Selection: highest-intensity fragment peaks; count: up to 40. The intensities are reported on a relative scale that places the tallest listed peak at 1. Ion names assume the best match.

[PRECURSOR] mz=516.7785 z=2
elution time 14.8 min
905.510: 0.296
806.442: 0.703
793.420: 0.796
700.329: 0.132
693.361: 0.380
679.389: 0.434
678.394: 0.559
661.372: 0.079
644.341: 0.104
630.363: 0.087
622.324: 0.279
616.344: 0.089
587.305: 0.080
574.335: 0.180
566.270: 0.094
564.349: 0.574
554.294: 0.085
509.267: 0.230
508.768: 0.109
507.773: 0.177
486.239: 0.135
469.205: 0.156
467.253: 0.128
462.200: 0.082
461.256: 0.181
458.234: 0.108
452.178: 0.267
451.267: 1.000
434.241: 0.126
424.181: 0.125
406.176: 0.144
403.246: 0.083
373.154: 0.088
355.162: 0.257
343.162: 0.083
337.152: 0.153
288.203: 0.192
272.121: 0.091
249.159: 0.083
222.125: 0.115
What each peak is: 222.125 (b2-18), 288.203 (y2), 337.152 (b3-18), 343.162 (internal-DNL), 355.162 (b3), 434.241 (y3-17), 451.267 (y3), 452.178 (b4-17), 469.205 (b4), 507.773 (precursor-18(2+)), 564.349 (y4), 661.372 (y5-17), 678.394 (y5), 793.420 (y6)
Best candidate: [-17.0265]-QKDNLYIR, 99%
Modifications: cyclisation to pyroglutamate on the N-terminus
Molecular formula: C46H73N13O14
Calculated monoisotopic mass: 1031.5400 Da
Error: +2.4 ppm
Cleavages seen: 5 of 7
Residues whose order the peaks leave open: Q1-K2, I7-R8

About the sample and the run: The biological material was derived from Adineta vaga. The sample: material: whole animal soluble protein extract. The proteins underwent trypsin digestion. The measurements were made on timsTOF Pro.